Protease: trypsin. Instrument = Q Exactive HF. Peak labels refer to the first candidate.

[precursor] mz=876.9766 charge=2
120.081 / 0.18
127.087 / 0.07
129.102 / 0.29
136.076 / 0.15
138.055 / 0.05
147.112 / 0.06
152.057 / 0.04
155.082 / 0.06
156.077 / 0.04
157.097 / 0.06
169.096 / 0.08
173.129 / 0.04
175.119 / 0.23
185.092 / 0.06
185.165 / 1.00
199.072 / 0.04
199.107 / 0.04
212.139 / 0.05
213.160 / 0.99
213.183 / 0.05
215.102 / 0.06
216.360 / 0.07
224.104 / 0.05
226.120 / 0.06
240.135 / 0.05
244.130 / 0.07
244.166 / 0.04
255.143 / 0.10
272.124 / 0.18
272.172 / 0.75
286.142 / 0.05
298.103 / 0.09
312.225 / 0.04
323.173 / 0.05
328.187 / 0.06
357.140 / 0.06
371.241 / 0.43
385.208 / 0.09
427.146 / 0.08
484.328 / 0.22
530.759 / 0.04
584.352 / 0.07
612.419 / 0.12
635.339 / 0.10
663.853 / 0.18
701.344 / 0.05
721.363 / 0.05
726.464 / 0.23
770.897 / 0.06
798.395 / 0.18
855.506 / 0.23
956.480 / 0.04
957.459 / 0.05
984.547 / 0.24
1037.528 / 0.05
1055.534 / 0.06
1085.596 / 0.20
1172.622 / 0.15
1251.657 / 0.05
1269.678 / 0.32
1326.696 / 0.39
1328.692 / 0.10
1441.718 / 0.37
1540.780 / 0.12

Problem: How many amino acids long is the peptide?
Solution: 16 residues in total.

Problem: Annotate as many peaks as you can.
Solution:
175.12,y1
272.17,y2
371.24,y3
484.33,y4
612.42,y5
726.46,y6
855.51,y7
984.55,y8
1085.60,y9
1172.62,y10
1269.68,y11
635.34,y11++
1326.70,y12
663.85,y12++
1441.72,y13
721.36,y13++
1540.78,y14
770.90,y14++
213.16,b2
312.23,b3
255.14,y2-NH3
1251.66,y11-H2O
185.17,a2
127.09,internal GP-CO
155.08,internal GP
157.10,internal PS-CO
185.09,internal PS
215.10,internal VD
272.12,internal VDG
286.14,internal PST
328.19,internal LVD
357.14,internal DGPS
385.21,internal LVDG

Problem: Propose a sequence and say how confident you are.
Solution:
1. VLVDGPSTEENKIVPR (99%)

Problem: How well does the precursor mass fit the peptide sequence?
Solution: Calculated m/z: 876.9782; error: -1.8 ppm.

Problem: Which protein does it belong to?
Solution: 60S ribosomal protein L14-A (Aud_005022, A0A8H3RW20, Aspergillus udagawae), residues 43 to 58 (shared; other genes: 3).